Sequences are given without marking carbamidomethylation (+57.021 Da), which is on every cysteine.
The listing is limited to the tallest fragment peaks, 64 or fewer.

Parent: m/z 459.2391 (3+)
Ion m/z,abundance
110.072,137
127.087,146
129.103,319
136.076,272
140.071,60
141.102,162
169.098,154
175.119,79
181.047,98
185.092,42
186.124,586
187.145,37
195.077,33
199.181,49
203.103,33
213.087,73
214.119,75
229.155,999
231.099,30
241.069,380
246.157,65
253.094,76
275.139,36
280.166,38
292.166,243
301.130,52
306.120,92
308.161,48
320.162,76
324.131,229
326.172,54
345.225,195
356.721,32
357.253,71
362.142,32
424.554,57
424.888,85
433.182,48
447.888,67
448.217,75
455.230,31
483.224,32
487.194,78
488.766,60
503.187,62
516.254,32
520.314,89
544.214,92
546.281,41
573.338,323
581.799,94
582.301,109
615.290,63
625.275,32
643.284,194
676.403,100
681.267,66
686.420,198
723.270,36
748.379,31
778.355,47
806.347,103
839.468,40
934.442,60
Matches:
  NVADHYGVYKPL (confidence 0.99)
Molecular formula: C64H94N16O18
Theoretical neutral mass: 1374.6932 Da
Mass error: +1.6 ppm
Backbone bonds with an ion: 8 of 11
From protein: V-type proton ATPase subunit d 2 (ATP6V0D2, Q8N8Y2)
Organism: Homo sapiens
Order not shown by the fragments: N1-V2, G7-V8, P11-L12
Interpreted peaks: y2+ = 229.155 | a2+ = 186.124 | Imm-Y = 136.076 | internal ADH = 324.131 | Imm-H = 110.072 | y10++ 13C = 582.301 | y6+ = 676.403 | y10++ = 581.799 | y4+ = 520.314 | internal ADHY = 487.194 | internal YGV = 320.162 | b2+ = 214.119 | y3+ = 357.253 | y8++ = 488.766 | y9++ = 546.281 | y7+ = 839.468 | internal YGVY = 483.224

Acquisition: Organism of origin: Homo sapiens. Fragmentation type: HCD.